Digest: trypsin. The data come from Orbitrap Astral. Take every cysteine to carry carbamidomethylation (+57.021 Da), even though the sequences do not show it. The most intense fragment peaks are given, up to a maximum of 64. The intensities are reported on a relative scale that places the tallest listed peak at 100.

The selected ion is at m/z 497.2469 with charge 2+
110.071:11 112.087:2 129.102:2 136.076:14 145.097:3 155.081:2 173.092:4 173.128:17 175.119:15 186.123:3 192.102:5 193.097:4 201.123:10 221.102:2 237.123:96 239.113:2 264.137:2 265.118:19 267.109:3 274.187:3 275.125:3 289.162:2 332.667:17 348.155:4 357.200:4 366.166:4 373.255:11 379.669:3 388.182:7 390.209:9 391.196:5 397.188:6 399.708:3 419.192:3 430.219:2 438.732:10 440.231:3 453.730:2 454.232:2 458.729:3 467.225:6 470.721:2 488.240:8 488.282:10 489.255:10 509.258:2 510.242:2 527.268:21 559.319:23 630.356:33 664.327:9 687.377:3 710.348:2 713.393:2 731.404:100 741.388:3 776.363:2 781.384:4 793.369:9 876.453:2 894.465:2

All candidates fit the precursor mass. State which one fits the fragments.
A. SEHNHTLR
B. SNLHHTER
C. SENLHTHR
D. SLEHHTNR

The answer is SLEHHTNR, option D.

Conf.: very strong, 99%
Labelled peaks:
527.268 → y4
332.667 → y5^2
173.128 → a2
175.119 → y1
110.071 → Imm-H
201.123 → b2
793.369 → y6
664.327 → y5
390.209 → y3
488.240 → precursor-18^2
388.182 → y6-18^2
397.188 → y6^2
467.225 → b4
509.258 → y4-18
264.137 → y4^2
289.162 → y2
453.730 → y7^2
112.087 → Imm-R-17
510.242 → y4-17